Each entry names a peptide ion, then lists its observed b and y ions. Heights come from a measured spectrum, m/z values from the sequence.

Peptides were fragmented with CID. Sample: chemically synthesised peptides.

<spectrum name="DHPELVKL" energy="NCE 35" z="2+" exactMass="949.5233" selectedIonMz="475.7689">
<mz>253.093 260.197 350.146 359.265 410.222 418.255 592.273 601.392 691.341 698.445 819.436</mz>
<I>789 110 20 20 70 240 70 10 460 999 60</I>
<ion>"b2" "y2" "b3" "y3" "b7++" "y7++" "b5" "y5" "b6" "y6" "b7"</ion>
</spectrum>

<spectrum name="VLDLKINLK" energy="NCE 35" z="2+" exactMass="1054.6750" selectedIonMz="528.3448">
<mz>213.160 260.197 308.213 328.187 341.729 364.755 374.240 422.269 441.271 478.811 487.324 569.366 615.419 682.450 728.503 796.493 843.530 909.577 956.614</mz>
<I>190 260 30 390 10 270 100 919 60 809 370 30 420 80 390 150 999 210 50</I>
<ion>"b2" "y2" "y5++" "b3" "b6++" "y6++" "y3" "y7++" "b4" "y8++" "y4" "b5" "y5" "b6" "y6" "b7" "y7" "b8" "y8"</ion>
</spectrum>

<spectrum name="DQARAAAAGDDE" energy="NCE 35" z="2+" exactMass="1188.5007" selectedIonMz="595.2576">
<mz>244.093 263.087 378.114 406.704 435.136 464.218 471.231 506.173 521.731 542.268 577.210 613.305 648.247 684.342 719.284 755.379 812.401 927.428 946.422 1042.455</mz>
<I>30 40 10 30 190 30 90 300 130 60 999 440 30 270 50 310 60 160 60 60</I>
<ion>"b2" "y2" "y3" "b9++" "y4" "b10++" "b4" "y5" "b11++" "b5" "y6" "b6" "y7" "b7" "y8" "b8" "b9" "b10" "y10" "b11"</ion>
</spectrum>

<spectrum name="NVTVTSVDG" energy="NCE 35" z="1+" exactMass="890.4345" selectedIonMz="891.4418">
<mz>414.235 478.214 515.282 577.283 602.314 678.330 701.383 816.410</mz>
<I>61 143 184 82 143 143 897 999</I>
<ion>"b4" "y5" "b5" "y6" "b6" "y7" "b7" "b8"</ion>
</spectrum>

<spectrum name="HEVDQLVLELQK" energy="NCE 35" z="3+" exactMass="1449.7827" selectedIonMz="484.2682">
<mz>267.109 275.171 305.135 315.695 361.677 365.229 366.177 388.255 411.211 421.771 467.753 517.298 532.275 588.817 609.263 630.382 652.846 722.347 729.451 821.415 842.535 1063.542</mz>
<I>10 30 80 130 490 250 90 80 999 60 180 240 100 150 330 979 110 569 410 140 40 10</I>
<ion>"b2" "y2" "b5++" "y5++" "b6++" "y6++" "b3" "y3" "b7++" "y7++" "b8++" "y4" "b9++" "b10++" "b5" "y5" "b11++" "b6" "y6" "b7" "y7" "b9"</ion>
</spectrum>

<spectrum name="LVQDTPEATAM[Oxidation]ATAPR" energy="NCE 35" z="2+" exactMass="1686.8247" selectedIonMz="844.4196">
<mz>272.172 341.218 343.209 444.257 456.245 515.294 517.750 557.293 566.277 616.801 654.346 662.329 674.314 733.366 738.343 783.388 787.878 834.414 854.425 905.451 955.473 1026.510 1034.494 1131.546 1173.546 1232.594 1244.583 1345.630 1347.621 1416.667 1513.720</mz>
<I>90 40 170 30 60 60 90 350 20 50 30 230 100 120 230 30 40 240 60 70 50 30 20 999 50 80 20 130 100 130 50</I>
<ion>"y2" "b3" "y3" "y4" "b4" "y5" "y10++" "b5" "y11++" "y12++" "b6" "y6" "y13++" "y7" "y14++" "b7" "y15++" "y8" "b8" "y9" "b9" "b10" "y10" "y11" "b11" "y12" "b12" "b13" "y13" "b14" "b15"</ion>
</spectrum>

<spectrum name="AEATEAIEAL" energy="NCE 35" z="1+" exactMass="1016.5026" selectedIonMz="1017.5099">
<mz>373.172 502.214 516.303 573.251 645.345 686.336 746.393 815.378 817.430 886.415</mz>
<I>10 20 10 80 20 270 20 420 20 999</I>
<ion>"b4" "b5" "y5" "b6" "y6" "b7" "y7" "b8" "y8" "b9"</ion>
</spectrum>

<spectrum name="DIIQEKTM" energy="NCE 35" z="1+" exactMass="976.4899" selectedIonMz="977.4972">
<mz>342.202 379.201 470.261 508.244 599.304 636.302 727.398 749.386 828.446 862.470</mz>
<I>60 80 100 90 500 100 160 130 999 200</I>
<ion>"b3" "y3" "b4" "y4" "b5" "y5" "b6" "y6" "b7" "y7"</ion>
</spectrum>

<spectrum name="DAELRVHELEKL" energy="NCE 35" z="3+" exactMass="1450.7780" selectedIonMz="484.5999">
<mz>187.071 260.197 316.114 384.716 389.239 411.217 429.198 434.250 475.738 502.324 512.301 532.280 568.843 585.299 596.801 631.366 633.364 660.849 668.883 684.367 768.425 821.426 950.469 1063.553 1192.596</mz>
<I>125 68 57 79 57 238 45 102 409 102 159 102 363 45 488 159 999 556 68 79 34 45 23 23 23</I>
<ion>"b2" "y2" "b3" "y6++" "y3" "b7++" "b4" "y7++" "b8++" "y4" "y8++" "b9++" "y9++" "b5" "b10++" "y5" "y10++" "b11++" "y11++" "b6" "y6" "b7" "b8" "b9" "b10"</ion>
</spectrum>

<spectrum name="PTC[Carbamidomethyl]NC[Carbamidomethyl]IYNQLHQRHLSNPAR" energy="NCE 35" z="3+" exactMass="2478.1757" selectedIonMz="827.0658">
<mz>272.646 343.209 359.138 397.717 457.252 473.181 475.768 539.797 544.284 608.326 633.212 657.368 664.868 701.306 728.898 746.296 765.335 785.919 794.427 843.385 867.451 909.359 911.915 923.993 968.457 1004.008 1011.973 1023.402 1061.030 1068.994 1117.521 1141.045 1151.461 1153.039 1191.569 1264.545 1401.604</mz>
<I>18 36 36 36 36 73 73 182 127 254 36 109 182 18 200 55 109 382 164 36 799 36 36 527 109 454 18 18 673 36 18 999 36 73 291 18 36</I>
<ion>"y5++" "y3" "b3" "y7++" "y4" "b4" "y8++" "y9++" "y5" "y10++" "b5" "y6" "y11++" "b11++" "y12++" "b6" "b12++" "y13++" "y7" "b13++" "y14++" "b7" "b14++" "y15++" "b15++" "y16++" "b16++" "b8" "y17++" "b17++" "b18++" "y18++" "b9" "b19++" "y19++" "b10" "b11"</ion>
</spectrum>

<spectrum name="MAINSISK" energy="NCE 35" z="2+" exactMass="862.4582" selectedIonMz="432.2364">
<mz>203.085 234.145 316.169 331.198 347.229 366.716 517.244 548.304 630.328 661.388 732.425</mz>
<I>380 10 50 90 370 559 170 80 10 999 779</I>
<ion>"b2" "y2" "b3" "y6++" "y3" "y7++" "b5" "y5" "b6" "y6" "y7"</ion>
</spectrum>